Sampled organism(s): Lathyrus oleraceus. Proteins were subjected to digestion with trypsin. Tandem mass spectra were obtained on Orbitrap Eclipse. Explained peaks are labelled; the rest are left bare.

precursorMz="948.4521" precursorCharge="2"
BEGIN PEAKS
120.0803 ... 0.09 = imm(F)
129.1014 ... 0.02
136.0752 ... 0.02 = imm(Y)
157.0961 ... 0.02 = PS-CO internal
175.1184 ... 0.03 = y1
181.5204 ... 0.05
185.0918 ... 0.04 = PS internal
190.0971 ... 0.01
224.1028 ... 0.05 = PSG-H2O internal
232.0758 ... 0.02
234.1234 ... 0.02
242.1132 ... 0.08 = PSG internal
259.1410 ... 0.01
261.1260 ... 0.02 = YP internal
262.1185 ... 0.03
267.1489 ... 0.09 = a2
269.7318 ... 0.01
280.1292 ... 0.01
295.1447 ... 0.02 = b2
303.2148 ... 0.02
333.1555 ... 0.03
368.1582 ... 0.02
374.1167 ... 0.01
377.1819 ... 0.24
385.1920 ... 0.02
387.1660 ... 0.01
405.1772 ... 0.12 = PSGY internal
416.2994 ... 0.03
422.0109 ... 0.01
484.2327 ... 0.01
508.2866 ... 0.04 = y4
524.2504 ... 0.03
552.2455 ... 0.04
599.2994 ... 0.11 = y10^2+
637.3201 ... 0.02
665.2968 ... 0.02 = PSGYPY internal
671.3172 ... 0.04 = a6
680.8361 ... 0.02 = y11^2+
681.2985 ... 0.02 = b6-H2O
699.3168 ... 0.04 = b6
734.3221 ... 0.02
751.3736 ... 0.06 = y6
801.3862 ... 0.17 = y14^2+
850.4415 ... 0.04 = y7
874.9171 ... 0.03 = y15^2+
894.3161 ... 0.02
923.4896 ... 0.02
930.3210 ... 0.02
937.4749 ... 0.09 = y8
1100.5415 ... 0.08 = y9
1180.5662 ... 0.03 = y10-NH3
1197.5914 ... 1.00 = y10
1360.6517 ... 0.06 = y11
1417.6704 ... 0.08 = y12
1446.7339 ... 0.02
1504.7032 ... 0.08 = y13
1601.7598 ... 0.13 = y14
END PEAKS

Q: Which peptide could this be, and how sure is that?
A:
- FFPSGYPYSVNEGYLR: 0.99

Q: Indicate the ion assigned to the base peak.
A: That's y10 at m/z 1197.5914, in other words the last 10 residues (PYSVNEGYLR), charge 1+.